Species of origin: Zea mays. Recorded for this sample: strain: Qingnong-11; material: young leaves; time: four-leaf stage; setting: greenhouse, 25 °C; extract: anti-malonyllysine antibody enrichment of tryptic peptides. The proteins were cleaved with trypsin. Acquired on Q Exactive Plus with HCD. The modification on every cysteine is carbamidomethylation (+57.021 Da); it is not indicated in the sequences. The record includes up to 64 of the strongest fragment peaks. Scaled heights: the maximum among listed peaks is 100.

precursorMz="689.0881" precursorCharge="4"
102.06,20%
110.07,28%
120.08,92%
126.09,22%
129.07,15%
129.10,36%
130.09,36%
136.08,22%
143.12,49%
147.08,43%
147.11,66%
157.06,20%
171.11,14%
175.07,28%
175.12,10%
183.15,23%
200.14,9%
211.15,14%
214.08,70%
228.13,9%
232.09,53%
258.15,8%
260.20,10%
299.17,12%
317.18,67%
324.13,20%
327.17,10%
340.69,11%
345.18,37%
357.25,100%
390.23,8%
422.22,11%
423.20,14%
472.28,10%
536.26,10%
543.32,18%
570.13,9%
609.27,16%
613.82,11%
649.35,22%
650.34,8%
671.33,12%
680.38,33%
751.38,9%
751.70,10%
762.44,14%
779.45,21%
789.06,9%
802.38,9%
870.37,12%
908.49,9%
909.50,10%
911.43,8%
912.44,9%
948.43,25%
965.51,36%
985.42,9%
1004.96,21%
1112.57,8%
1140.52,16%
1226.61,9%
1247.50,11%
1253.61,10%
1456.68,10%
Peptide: SSGIIGK[+86.0004]GHNIFDDGGFGEVHADPIK
Assignment confidence: fairly high, 90%
Modifications: malonylation on K7; Elemental formula: C121H181N33O41; Theoretical neutral mass: 2752.3093 Da; Intensity explained: 78%; Neutral mass: 2752.323 Da; Peptide ends: one end was not made by the enzyme; Stretches of unproven order: I5-I11
Peak assignments:
- 357.25: y3
- 120.08: imm F
- 214.08: b3-H2O
- 317.18: a4
- 147.11: y1
- 232.09: b3
- 143.12: internal GI-CO
- 147.08: a2
- 345.18: b4
- 130.09: y1-NH3
- 129.10: y1-H2O
- 965.51: y9
- 680.38: y6
- 110.07: imm H
- 175.07: b2
- 183.15: internal PI-CO
- 779.45: y7
- 157.06: b2-H2O
- 102.06: imm E
- 324.13: internal HAD
- 543.32: y5
- 171.11: internal GI
- 423.20: internal GEVH
- 211.15: internal PI
- 671.33: y13(2+)
- 613.82: y12(2+)
- 422.22: internal GHNI
- 340.69: y6(2+)
- 472.28: y4
- 260.20: y2
- 909.50: y8 isotope
- 1456.68: y14
- 327.17: b4-H2O
- 908.49: y8
- 802.38: y15(2+)
- 1226.61: y12
- 228.13: internal NI
- 200.14: internal NI-CO
- 1112.57: y10
- 258.15: internal SGI
- 390.23: y7(2+)